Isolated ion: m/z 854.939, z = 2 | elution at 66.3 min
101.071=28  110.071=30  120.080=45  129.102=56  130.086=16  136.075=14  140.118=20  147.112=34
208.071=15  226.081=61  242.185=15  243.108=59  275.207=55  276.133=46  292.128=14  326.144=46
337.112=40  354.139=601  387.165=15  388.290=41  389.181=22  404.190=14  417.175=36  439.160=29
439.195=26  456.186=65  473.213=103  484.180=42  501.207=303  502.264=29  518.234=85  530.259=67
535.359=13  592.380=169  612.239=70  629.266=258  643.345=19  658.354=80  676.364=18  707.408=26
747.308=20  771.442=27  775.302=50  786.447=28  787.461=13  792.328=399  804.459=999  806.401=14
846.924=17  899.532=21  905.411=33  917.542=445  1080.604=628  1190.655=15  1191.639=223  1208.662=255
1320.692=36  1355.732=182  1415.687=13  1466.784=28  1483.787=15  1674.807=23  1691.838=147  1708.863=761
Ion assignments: 147.112 y1, 275.207 y2, 388.290 y3, 535.359 y4, 592.380 y5, 707.408 y6, 804.459 y7, 917.542 y8, 1080.604 y9, 1208.662 y10, 1355.732 y11, 1483.787 y12, 226.081 b2, 354.139 b3, 501.207 b4, 629.266 b5, 792.328 b6, 905.411 b7, 129.102 y1-H2O, 130.086 y1-NH3, 786.447 y7-H2O, 899.532 y8-H2O, 1190.655 y10-H2O, 1191.639 y10-NH3, 208.071 b2-H2O, 337.112 b3-NH3, 484.180 b4-NH3, 612.239 b5-NH3, 775.302 b6-NH3, 326.144 a3, 473.213 a4, 1708.863 p, 242.185 internal-LK, 243.108 internal-NQ, 276.133 internal-QF, 292.128 internal-QY, 404.190 internal-QFQ, 417.175 internal-PDGF, 439.195 internal-FQY, 502.264 internal-QYLP, 518.234 internal-NQFQ, 530.259 internal-PDGFL, 658.354 internal-PDGFLK, 101.071 imm. Q, 120.080 imm. F, 136.075 imm. Y
Matches:
1) [-17.0265]-QNQFQYLPDGFLKK: 99%
PTMs: cyclisation to pyroglutamate on the N-terminus
Molecular formula: C81H117N19O22
Calculated mass: 1707.8621 Da
Bonds covered: 12 of 13
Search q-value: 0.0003
Protein match: Transforming growth factor beta activator LRRC33 (NRROS, Q3ZBI5)
Location: 337-350
Measured neutral mass: 1707.863 Da
Residues whose order the peaks leave open: Q1-N2

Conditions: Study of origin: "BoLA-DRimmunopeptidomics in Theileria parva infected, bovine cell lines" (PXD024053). Species sampled: Bos taurus. Protease: none.